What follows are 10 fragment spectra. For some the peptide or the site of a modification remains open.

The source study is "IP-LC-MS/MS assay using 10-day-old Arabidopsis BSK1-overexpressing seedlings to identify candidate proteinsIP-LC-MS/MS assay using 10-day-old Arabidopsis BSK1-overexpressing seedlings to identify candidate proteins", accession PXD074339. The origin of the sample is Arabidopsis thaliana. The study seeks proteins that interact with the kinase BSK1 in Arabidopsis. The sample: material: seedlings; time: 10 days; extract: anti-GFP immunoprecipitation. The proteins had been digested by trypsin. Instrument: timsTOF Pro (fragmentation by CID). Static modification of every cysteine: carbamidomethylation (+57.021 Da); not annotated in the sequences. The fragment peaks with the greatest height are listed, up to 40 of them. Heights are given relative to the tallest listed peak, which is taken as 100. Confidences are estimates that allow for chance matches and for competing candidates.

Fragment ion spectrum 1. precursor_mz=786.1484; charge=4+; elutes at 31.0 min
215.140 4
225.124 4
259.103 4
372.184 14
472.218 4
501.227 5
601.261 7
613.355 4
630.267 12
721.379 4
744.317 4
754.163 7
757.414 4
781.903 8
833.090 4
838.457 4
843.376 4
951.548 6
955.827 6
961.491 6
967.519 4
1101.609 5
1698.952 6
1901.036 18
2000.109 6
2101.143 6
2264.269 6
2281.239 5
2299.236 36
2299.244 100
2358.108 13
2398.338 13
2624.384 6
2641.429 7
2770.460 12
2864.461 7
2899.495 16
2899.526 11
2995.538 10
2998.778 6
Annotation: 1698.952: y17; 1901.036: y19; 2000.109: y20; 2101.143: y21; 1101.609: y22^2; 2299.236: y23; 2398.338: y24; 2641.429: y26; 2770.460: y27; 2899.495: y28; 372.184: b3; 501.227: b4; 630.267: b5; 744.317: b6; 843.376: b7; 2281.239: y23-18; 2624.384: y26-17; 2995.538: y29-17; 225.124: b2-18; 215.140: a2; 781.903: p-17^4
Match: (+42.01)-SIEEENVPTTVDSGAADTTVKSPEKKPAAK
Conf.: 90%
Modifications: acetylation on the N-terminus
Elemental formula: C133H221N35O52
Stretches of unproven order: S1-I2, D12-S13, G14-K30

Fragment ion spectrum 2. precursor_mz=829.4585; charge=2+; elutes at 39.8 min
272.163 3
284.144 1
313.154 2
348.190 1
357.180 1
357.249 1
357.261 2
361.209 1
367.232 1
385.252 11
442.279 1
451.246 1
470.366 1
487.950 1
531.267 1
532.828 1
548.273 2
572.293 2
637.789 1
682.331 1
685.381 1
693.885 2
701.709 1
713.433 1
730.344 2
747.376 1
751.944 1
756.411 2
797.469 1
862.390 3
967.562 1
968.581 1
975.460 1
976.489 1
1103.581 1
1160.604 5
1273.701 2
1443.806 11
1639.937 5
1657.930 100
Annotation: 348.190: y3; 548.273: y5; 747.376: y7; 862.390: y8; 975.460: y9; 1103.581: y10; 1160.604: y11; 1273.701: y12; 693.885: y13^2; 1443.806: y14; 272.163: b3; 385.252: b4; 756.411: b15^2; 730.344: y7-17; 572.293: y11-17^2; 685.381: y13-17^2; 367.232: b4-18; 1657.930: p; 357.180: int(IDQ)
Match: TIGIIGKIDQAAENSK
Conf.: 99%
Modifications: none
Elemental formula: C71H124N20O25
Stretches of unproven order: T1-I2, Q10-A11, A12-E13, N14-S15

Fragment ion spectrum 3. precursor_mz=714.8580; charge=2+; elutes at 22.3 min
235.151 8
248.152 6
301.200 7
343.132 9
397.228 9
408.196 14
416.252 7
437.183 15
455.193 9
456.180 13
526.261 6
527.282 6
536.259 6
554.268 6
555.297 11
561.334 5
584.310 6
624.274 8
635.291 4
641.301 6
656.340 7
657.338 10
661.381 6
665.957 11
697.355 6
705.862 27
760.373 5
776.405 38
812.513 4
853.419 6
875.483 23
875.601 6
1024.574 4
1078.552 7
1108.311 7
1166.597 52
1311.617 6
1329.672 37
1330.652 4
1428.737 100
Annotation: 776.405: y6; 1166.597: y10; 554.268: b5; 1311.617: y11-18; 536.259: b5-18; 705.862: p-18^2; 455.193: int(YGSF)
Match: VYGSFVDTQEKR
Conf.: 90%
Modifications: none
Elemental formula: C63H97N17O21
Stretches of unproven order: V1-Y2, G3-F5, D7-R12

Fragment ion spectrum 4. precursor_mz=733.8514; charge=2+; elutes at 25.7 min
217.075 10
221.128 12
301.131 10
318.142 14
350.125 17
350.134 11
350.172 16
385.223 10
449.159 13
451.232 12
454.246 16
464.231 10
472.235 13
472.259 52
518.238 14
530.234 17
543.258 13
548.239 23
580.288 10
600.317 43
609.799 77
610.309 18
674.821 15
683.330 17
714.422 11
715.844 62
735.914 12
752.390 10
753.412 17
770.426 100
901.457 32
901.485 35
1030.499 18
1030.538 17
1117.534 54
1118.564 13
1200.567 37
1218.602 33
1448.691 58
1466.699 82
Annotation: 385.223: y3; 472.259: y4; 600.317: y5; 770.426: y7; 901.457: y8; 451.232: y8^2; 1030.499: y9; 1117.534: y10; 1218.602: y11; 609.799: y11^2; 683.330: y12^2; 350.172: b3; 454.246: y4-18; 1200.567: y11-18; 674.821: y12-17^2; 548.239: b5-18; 221.128: a2; 1466.699: p
Match: TFTSEMGLQSHTK
Conf.: 99%
Modifications: none
Elemental formula: C62H99N17O22S
Stretches of unproven order: G7-L8, H11-K13

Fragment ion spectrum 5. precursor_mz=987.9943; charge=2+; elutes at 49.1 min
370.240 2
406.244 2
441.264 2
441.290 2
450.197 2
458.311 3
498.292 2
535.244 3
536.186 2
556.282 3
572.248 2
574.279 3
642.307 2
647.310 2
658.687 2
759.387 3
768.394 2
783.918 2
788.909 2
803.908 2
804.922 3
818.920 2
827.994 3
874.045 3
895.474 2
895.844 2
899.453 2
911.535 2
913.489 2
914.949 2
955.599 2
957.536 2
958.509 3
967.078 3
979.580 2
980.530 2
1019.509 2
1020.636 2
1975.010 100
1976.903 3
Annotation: 556.282: b6; 914.949: b17^2
Match: GQALADEYGIKFFETSAK
Conf.: 60%

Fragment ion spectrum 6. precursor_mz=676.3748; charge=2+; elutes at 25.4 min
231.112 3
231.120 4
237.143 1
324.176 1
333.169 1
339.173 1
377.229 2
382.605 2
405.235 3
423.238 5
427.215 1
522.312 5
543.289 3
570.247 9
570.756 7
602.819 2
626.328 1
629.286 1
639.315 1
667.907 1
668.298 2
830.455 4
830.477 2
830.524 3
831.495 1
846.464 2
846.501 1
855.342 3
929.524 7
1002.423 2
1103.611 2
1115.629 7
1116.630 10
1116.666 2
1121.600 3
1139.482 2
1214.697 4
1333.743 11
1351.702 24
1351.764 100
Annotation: 830.455: y8; 929.524: y9; 1115.629: y11; 1214.697: y12; 423.238: b4; 522.312: b5; 1351.764: p
Match: HVSVVGNSVQGLR
Conf.: 90%
Modifications: none
Elemental formula: C57H98N20O18
Stretches of unproven order: S3-V4, G6-R13

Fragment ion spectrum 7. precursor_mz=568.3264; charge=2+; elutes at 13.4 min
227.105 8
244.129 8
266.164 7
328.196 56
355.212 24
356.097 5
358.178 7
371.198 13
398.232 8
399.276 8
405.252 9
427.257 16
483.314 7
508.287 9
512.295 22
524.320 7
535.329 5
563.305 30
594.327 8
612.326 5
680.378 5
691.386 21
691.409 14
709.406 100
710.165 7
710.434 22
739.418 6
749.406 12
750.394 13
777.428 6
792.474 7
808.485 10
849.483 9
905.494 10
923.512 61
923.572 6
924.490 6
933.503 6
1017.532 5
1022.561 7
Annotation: 355.212: y3; 483.314: y4; 709.406: y6; 808.485: y7; 923.512: y8; 1022.561: y9; 328.196: b3; 427.257: b4; 524.320: b5; 266.164: y2-18; 594.327: y5-18; 691.386: y6-18; 905.494: y8-18; 227.105: int(PE)
Match: LVDVPEKAHK
Conf.: 90%
Modifications: none
Elemental formula: C51H86N14O15
Stretches of unproven order: A8-K10

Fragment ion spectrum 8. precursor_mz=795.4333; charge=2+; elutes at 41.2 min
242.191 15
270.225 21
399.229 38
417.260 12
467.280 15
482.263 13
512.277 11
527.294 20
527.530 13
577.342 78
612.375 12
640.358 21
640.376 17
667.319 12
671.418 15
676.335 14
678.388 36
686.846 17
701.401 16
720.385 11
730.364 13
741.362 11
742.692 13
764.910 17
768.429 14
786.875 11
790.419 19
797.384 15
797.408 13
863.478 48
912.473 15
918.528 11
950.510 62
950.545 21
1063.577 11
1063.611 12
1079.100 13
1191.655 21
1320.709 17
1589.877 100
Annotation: 863.478: y7; 950.510: y8; 1063.577: y9; 1320.709: y11; 527.294: b4; 640.376: b5; 1589.877: p
Match: RIQELSKEVSCLK
Conf.: 85%
Modifications: only the fixed ones
Elemental formula: C67H120N20O22S
Stretches of unproven order: R1-I2, Q3-E4, K7-K13

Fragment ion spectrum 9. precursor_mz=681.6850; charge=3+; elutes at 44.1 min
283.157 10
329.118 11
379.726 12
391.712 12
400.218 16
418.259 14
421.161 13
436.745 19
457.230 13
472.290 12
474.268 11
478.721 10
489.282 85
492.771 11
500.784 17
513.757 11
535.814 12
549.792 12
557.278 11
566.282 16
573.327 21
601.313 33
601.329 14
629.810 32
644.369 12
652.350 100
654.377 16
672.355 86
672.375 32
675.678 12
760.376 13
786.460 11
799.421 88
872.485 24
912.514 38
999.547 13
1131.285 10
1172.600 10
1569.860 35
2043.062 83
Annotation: 489.282: y4; 652.350: y5; 799.421: y6; 400.218: y6^2; 912.514: y7; 999.547: y8; 629.810: y11^2; 601.313: b5; 672.355: b6; 872.485: b8; 436.745: b8^2; 566.282: b11^2; 513.757: b10-18^2; 557.278: b11-18^2; 675.678: p-18^3; 2043.062: p
Match: ERPAFALSGDSLFYAKDR
Conf.: 90%
Modifications: none
Elemental formula: C92H139N25O28
Stretches of unproven order: E1-F5, G9-D10, A15-R18

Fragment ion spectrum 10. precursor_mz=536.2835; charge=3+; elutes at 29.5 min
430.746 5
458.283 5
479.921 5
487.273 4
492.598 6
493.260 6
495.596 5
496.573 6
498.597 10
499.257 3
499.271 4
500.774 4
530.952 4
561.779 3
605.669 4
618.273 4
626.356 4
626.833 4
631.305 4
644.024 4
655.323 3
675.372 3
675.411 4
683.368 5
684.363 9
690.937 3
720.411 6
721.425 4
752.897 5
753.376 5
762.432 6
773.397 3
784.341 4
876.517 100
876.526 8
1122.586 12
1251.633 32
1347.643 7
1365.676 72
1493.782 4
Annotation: 876.517: y7; 1122.586: y9; 1251.633: y10; 1365.676: y11; 1493.782: y12; 498.597: y12^3; 762.432: y6-17; 487.273: y8-18^2
Match: IKNEMDPSLTFRR
Conf.: 90%
Modifications: none
Elemental formula: C69H115N21O21S
Stretches of unproven order: M5-D6, P7-R13